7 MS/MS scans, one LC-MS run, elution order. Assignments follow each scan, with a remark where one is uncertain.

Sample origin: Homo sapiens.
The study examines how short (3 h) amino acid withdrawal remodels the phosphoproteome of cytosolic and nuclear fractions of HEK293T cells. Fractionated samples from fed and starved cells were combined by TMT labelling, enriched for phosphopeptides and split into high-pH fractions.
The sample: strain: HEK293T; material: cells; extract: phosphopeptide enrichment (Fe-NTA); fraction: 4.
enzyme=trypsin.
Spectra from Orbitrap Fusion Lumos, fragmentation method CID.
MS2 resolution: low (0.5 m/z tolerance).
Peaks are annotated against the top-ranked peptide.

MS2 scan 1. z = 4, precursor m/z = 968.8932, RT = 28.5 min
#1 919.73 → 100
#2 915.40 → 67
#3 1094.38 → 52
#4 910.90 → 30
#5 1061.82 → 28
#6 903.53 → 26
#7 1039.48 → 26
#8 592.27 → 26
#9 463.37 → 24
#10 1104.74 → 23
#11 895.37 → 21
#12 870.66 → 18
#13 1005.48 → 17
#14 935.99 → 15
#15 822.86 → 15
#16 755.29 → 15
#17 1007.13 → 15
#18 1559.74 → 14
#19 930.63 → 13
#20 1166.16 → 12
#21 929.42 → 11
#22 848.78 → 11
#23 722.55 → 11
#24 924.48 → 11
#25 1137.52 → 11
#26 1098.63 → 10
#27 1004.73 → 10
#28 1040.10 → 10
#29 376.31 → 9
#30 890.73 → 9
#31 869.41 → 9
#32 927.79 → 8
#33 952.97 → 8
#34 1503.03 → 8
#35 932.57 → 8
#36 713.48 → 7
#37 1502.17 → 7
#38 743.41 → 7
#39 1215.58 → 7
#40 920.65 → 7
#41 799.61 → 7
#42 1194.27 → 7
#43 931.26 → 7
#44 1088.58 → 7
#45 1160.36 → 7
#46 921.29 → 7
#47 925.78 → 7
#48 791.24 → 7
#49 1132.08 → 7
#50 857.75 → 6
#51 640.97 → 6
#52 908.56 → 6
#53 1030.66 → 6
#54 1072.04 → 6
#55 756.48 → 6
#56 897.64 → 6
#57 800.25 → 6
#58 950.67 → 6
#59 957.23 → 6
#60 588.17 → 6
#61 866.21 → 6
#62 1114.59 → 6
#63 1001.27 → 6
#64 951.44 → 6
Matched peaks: y1 (376.31) | y2 (463.37) | y3 (592.27) | y4 (755.29) | y5 (869.41) | y11++ (743.41) | y14++ (848.78) | y15++ (932.57) | y18++ (1114.59) | b10++ (640.97) | b11++ (722.55) | b13++ (822.86) | b16++ (1004.73) | b26++ (1502.17) | y17-H2O++ (1061.82) | b17-H3PO4++ (1039.48) | a7 (915.40) | y4 iso1 (756.48)
Proposed peptide: [TMT6plex]-GYNHGQGSYSYSNSYNS[Phospho]PGGGGGS[Phospho]DYNYESK[TMT6plex] with an M+1 precursor, 0.50; alternatively [TMT6plex]-GYNHGQGSYSYSNSYNS[Phospho]PGGGGGSDY[Phospho]NYESK[TMT6plex] with an M+1 precursor, 0.25
Too few site-determining ions to place the modification firmly.
Observed mass: 3871.544 Da (M+1 peak)

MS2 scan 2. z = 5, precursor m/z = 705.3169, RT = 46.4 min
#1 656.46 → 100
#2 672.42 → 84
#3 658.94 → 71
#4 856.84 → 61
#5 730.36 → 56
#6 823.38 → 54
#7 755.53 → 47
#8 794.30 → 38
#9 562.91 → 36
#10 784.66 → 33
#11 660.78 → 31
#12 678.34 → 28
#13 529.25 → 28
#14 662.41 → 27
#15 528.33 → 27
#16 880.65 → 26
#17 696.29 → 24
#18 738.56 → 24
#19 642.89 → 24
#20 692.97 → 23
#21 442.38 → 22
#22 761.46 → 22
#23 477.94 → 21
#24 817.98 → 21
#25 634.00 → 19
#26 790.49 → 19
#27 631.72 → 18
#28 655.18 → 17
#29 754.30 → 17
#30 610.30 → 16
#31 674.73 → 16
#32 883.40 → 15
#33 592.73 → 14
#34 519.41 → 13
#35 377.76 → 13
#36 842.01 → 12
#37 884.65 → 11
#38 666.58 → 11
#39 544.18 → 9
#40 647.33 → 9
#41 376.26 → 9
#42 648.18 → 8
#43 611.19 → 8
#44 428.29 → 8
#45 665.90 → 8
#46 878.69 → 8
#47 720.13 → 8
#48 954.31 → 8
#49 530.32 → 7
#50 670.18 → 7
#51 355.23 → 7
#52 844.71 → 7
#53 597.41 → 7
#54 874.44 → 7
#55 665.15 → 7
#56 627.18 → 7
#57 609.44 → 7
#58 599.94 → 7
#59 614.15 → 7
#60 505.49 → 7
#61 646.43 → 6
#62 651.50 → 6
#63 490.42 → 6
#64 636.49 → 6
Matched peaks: y1 (376.26) | y2 (490.42) | y5++ (428.29) | y19+++ (794.30) | y21+++ (856.84) | y22+++ (880.65) | b3 (529.25) | b6 (754.30) | b7 (883.40) | y6++ or b8++ (477.94) | y9++ or y3-NH3 (610.30) | b15++ or y20+++ (823.38) | b3 iso1 (530.32)
Proposed peptide: [TMT6plex]-VAEPGAEATSSTGEES[Phospho]GS[Phospho]EHPPAVPMHNK[TMT6plex] with an M+1 precursor, 0.40; alternatively [TMT6plex]-VAEPGAEATS[Phospho]STGEES[Phospho]GSEHPPAVPMHNK[TMT6plex] with an M+1 precursor, 0.05; alternatively [TMT6plex]-VAEPGAEATSS[Phospho]TGEES[Phospho]GSEHPPAVPMHNK[TMT6plex] with an M+1 precursor, 0.05; alternatively [TMT6plex]-VAEPGAEATS[Phospho]STGEESGS[Phospho]EHPPAVPMHNK[TMT6plex] with an M+1 precursor, 0.05
Too few site-determining ions to place the modification firmly.
Observed mass: 3521.548 Da (M+1 peak)

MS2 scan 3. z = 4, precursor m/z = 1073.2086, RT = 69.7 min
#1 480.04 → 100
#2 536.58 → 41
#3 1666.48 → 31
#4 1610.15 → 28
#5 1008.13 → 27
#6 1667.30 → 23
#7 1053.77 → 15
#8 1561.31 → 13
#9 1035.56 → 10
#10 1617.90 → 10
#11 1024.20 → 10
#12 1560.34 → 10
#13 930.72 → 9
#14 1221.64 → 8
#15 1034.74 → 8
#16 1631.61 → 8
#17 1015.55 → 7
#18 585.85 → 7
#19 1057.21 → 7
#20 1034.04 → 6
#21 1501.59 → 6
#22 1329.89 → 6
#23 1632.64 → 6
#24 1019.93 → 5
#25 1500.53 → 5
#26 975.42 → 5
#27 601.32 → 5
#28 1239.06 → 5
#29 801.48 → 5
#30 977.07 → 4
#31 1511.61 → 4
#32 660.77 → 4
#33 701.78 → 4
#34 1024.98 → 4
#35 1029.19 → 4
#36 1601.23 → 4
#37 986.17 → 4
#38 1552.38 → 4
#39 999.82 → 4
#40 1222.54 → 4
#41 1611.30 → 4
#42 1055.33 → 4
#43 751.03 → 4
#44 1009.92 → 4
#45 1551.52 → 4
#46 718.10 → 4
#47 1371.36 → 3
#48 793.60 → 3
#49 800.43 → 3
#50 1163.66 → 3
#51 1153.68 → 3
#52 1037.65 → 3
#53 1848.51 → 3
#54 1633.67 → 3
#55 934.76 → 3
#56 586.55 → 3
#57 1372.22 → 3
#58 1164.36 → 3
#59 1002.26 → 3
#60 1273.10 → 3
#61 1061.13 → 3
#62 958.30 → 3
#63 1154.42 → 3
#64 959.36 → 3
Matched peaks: y4++ (480.04) | y5++ (536.58) | y16++ (1164.36) | y17++ (1221.64) | y19++ (1329.89) | y20+++ (930.72) | b9 (1371.36) | b10 (1500.53) | b11 (1631.61) | b24++ (1560.34) | b26++ (1666.48) | y5-H2O (1053.77) | y14-H3PO4++ (986.17) | b23-H2O++ (1501.59) | b9 iso1 (1372.22) | b11 iso1 (1632.64)
Proposed peptide: [TMT6plex]-EVEEDS[Phospho]EDEEMSEDEEDDSS[Phospho]GEEVVIPQK[TMT6plex]K[TMT6plex] with an M+1 precursor, 0.45; alternatively [TMT6plex]-EVEEDS[Phospho]EDEEMSEDEEDDS[Phospho]SGEEVVIPQK[TMT6plex]K[TMT6plex] with an M+1 precursor, 0.40
Too few site-determining ions to place the modification firmly.
Observed mass: 4288.805 Da (M+1 peak)

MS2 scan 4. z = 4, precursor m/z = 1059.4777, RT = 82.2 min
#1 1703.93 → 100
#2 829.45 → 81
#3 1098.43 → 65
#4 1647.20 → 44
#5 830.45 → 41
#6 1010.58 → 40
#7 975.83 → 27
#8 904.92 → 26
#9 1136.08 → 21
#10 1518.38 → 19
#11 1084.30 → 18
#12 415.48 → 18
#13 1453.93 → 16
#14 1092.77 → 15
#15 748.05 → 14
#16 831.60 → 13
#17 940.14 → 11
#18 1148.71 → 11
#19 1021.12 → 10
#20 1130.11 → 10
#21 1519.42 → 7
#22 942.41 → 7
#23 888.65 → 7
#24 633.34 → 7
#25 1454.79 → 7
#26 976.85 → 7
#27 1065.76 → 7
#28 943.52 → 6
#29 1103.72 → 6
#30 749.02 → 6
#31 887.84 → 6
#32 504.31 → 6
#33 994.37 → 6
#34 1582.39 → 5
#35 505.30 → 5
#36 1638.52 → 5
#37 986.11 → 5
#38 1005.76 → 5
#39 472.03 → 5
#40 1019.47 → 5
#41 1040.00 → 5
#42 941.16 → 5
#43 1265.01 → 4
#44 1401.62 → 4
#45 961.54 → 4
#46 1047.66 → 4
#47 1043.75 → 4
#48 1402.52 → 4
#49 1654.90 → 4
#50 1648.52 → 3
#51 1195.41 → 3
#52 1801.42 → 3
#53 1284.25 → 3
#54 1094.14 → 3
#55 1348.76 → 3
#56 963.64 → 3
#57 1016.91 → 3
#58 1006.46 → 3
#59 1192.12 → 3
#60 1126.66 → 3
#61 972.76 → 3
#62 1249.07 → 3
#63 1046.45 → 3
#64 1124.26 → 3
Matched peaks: y2 (504.31) | y3 (633.34) | y5 (829.45) | y5++ (415.48) | y6 (942.41) | b11++ (748.05) | b14++ (904.92) | b15++ (940.14) | b16++ (975.83) | b18++ (1124.26) | b24++ (1453.93) | b25++ (1518.38) | b26++ (1582.39) | b30++ (1801.42) | b17-H3PO4++ (1010.58) | y5 iso1 (830.45)
Proposed peptide: [TMT6plex]-N[Deamidated]GFPHPEPDC[Carbamidomethyl]NPSEAAS[Phospho]EESNSEIEQEIPVEQK[TMT6plex] with an M+1 precursor, 0.80; alternatively [TMT6plex]-NGFPHPEPDC[Carbamidomethyl]N[Deamidated]PSEAAS[Phospho]EESNSEIEQEIPVEQK[TMT6plex] with an M+1 precursor, 0.05
Observed mass: 4233.882 Da (M+1 peak)

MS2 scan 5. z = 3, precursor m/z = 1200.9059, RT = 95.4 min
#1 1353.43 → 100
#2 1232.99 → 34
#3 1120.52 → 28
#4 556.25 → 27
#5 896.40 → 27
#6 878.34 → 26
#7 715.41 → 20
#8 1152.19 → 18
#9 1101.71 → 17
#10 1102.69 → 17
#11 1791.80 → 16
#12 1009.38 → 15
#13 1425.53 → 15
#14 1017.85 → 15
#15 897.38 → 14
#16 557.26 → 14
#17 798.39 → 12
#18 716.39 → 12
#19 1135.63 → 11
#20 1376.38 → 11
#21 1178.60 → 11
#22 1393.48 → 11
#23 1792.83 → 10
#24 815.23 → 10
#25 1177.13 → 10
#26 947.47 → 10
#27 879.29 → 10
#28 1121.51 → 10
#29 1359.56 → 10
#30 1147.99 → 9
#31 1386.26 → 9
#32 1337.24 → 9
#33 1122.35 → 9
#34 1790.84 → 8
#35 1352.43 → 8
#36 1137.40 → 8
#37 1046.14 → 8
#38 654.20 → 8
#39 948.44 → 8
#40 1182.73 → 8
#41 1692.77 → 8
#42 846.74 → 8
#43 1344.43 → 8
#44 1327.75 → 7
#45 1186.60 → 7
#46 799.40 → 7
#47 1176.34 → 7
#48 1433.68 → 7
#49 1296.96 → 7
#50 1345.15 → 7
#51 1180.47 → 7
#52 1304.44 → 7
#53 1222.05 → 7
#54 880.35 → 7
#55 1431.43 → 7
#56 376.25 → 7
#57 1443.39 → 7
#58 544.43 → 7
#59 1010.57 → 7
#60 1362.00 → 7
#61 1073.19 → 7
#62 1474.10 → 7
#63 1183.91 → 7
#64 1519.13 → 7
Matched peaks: y1 (376.25) | y4 (715.41) | y5 (896.40) | y6 (1009.38) | y7 (1137.40) | y23++ (1425.53) | y24++ (1474.10) | b3 (654.20) | b6 (947.47) | b14 (1790.84) | b16++ (1017.85) | b19++ (1182.73) | b22++ (1352.43) | y5-H3PO4 (798.39) | y5-H2O (878.34) | y7-NH3 (1120.52) | y10-H2O (1433.68) | y13-H2O (1791.80) | b3-H3PO4 (556.25) | b14-H3PO4 (1692.77) | y23-H3PO4++ or y22++ (1376.38) | y4 iso1 (716.39) | y5-H2O iso1 (879.29) | y5 iso1 (897.38) | y6 iso1 (1010.57) | y7-NH3 iso1 (1121.51) | y13-H2O iso1 (1792.83)
Proposed peptide: [TMT6plex]-ENT[Phospho]PPVVISADQMVNEDSQVQIT[Phospho]PNQK[TMT6plex] with an M+1 precursor, 0.75; alternatively [TMT6plex]-ENT[Phospho]PPVVISADQMVN[Deamidated]EDSQVQIT[Phospho]PNQK[TMT6plex], 0.10; alternatively [TMT6plex]-ENT[Phospho]PPVVISADQ[Deamidated]MVNEDSQVQIT[Phospho]PNQK[TMT6plex], 0.05
The 1 Da shift has two readings: isotope or deamidation.
Observed mass: 3599.696 Da (M+1 peak)

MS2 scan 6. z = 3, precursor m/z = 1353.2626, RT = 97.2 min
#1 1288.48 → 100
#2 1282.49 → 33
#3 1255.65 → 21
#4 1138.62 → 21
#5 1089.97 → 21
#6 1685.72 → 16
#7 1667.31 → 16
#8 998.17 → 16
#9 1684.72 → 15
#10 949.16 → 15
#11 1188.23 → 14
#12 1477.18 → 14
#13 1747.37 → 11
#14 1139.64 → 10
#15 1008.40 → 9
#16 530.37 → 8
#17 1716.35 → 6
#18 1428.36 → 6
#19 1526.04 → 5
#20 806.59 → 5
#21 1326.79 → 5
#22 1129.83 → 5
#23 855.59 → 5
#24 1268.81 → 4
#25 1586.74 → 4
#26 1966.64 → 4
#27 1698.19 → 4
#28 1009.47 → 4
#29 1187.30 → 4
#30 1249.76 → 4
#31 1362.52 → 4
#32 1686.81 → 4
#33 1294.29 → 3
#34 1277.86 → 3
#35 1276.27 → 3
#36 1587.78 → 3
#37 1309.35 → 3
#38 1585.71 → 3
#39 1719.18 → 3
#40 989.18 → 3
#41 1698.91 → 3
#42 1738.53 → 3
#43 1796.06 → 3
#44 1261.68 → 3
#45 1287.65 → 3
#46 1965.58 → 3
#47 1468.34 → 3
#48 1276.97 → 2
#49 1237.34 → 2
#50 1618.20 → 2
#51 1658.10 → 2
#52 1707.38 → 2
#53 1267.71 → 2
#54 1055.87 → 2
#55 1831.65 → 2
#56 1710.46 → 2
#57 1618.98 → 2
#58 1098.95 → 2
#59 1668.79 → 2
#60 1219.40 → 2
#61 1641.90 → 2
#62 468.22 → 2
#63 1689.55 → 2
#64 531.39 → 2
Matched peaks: y3 (530.37) | y10++ (855.59) | y13++ (998.17) | y26++ (1747.37) | y27++ (1796.06) | b2 (468.22) | b7 (1008.40) | b10 (1309.35) | b12 (1585.71) | b13 (1684.72) | y10-H3PO4++ (806.59) | y13-H3PO4++ (949.16) | y15-H3PO4++ (1089.97) | y16-H3PO4++ (1138.62) | y18-H3PO4++ (1261.68) | y22-H3PO4++ (1477.18) | y25-H3PO4++ (1641.90) | y26-H3PO4++ (1698.19) | b13-H3PO4 (1586.74) | b21-H3PO4++ (1362.52) | y3 iso1 (531.39) | b7 iso1 (1009.47) | b13-H3PO4 iso1 (1587.78) | b13 iso1 (1685.72)
Proposed peptide: [TMT6plex]-AS[Phospho]PITNDGEDEFVPS[Phospho]DGLDK[TMT6plex]DEYTFS[Phospho]PGK[TMT6plex], 0.85; alternatively [TMT6plex]-AS[Phospho]PITNDGEDEFVPS[Phospho]DGLDK[TMT6plex]DEYT[Phospho]FSPGK[TMT6plex], 0.10
Too few site-determining ions to place the modification firmly.
Elemental formula: C160[13C]12H263N35[15N]3O68P3
Calculated mass: 4056.7816 Da
Explained intensity: 39%
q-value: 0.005
Observed mass: 4056.766 Da
Stretches of unproven order: A1-S2, I4-D7, G8-D10, E11-F12, P14-D16, G17-D19, K20-S26, P27-K29

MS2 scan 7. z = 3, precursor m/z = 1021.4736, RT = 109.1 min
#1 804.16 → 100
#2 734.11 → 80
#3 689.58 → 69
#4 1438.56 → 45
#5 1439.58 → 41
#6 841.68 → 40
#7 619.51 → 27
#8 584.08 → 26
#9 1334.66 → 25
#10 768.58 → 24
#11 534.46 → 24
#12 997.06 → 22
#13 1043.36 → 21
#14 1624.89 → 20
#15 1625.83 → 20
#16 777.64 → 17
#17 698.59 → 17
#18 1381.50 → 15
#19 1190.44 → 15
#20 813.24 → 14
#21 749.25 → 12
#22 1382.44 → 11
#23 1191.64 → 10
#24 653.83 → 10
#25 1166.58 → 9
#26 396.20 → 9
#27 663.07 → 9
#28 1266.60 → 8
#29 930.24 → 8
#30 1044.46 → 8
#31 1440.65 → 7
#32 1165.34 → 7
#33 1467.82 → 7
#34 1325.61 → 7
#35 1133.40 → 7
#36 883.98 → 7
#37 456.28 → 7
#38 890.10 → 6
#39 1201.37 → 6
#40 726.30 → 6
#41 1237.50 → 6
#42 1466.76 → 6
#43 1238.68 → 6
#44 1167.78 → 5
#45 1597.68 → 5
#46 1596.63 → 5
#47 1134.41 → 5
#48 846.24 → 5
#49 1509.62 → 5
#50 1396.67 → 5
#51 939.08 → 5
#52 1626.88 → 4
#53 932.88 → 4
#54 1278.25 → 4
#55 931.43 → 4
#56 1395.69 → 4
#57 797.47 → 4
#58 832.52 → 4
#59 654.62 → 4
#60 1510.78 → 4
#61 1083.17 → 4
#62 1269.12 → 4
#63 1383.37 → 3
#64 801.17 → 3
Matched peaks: y3 (396.20) | y12 (1381.50) | y13 (1438.56) | y14 (1509.62) | y15 (1596.63) | b6 (726.30) | b7 (797.47) | b10++ (534.46) | b11 (1166.58) | b11++ (584.08) | b12 (1237.50) | b12++ (619.51) | b13++ (663.07) | b14 (1395.69) | b14++ (698.59) | b15 (1466.76) | b15++ (734.11) | b16++ (777.64) | b17 (1624.89) | b17++ (813.24) | b18++ (841.68) | b19++ (890.10) | b23++ (1083.17) | y6-H2O (749.25) | y11-H2O (1266.60) | b16-H2O++ (768.58) | b17-H2O++ (804.16) | b18-H2O++ (832.52) | b12 iso1 (1238.68) | y12 iso1 (1382.44) | y13 iso1 (1439.58) | y14 iso1 (1510.78) | y15 iso1 (1597.68) | b17 iso1 (1625.83)
Proposed peptide: [TMT6plex]-GGPEGVAAQAVASAASAGPADAEMEEIFDD, 0.90
Elemental formula: C126[13C]4H201N32[15N]O50S
Calculated mass: 3061.4025 Da
Explained intensity: 68%
Observed mass: 3061.399 Da
Stretches of unproven order: G1-V6, A8-A10, A20-E23, M24-I27, F28-D30